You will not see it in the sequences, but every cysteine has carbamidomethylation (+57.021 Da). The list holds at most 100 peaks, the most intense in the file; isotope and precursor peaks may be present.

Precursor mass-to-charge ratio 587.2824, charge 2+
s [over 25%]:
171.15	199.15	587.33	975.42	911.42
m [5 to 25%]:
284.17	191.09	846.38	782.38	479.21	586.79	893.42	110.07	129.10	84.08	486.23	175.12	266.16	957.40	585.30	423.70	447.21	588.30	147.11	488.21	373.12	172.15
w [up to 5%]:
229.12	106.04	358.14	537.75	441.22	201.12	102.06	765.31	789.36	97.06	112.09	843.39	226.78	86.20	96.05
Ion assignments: 84.08 [immonium K-NH3], 102.06 [immonium E], 110.07 [immonium H], 129.10 [y1-H2O], 147.11 [y1], 171.15 [a2], 172.15 [a2 13C], 199.15 [b2], 201.12 [internal VE-CO], 229.12 [internal VE], 266.16 [y2-H2O], 284.17 [y2], 423.70 [y8^2], 479.21 [y9-H2O^2], 486.23 [y4], 488.21 [y9^2], 537.75 [y10^2], 585.30 [y5], 782.38 [y8-CH4SO], 789.36 [y7], 846.38 [y8], 911.42 [y9-CH4SO], 957.40 [y9-H2O], 975.42 [y9]
Match: VVEGGM(ox)VSDHK - 99%
Mods: oxidation on M6
Chemical formula: C48H80N14O18S
Precursor error: +0.6 ppm
Explained intensity: 74%
Bonds covered: 8 of 10
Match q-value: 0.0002
Observed mass: 1172.550 Da

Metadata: Source organism: Streptomyces rimosus subsp. rimosus. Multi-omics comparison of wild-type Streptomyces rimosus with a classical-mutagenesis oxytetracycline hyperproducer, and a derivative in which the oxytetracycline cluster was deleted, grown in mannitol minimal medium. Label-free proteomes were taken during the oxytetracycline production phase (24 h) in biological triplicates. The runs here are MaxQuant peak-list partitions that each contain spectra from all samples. Experimental condition: material: cells. Enzymatic digestion was performed using trypsin. The instrument used was Q Exactive HF. Multiply charged fragments may be listed at their singly charged m/z, since the data were charge-deconvoluted.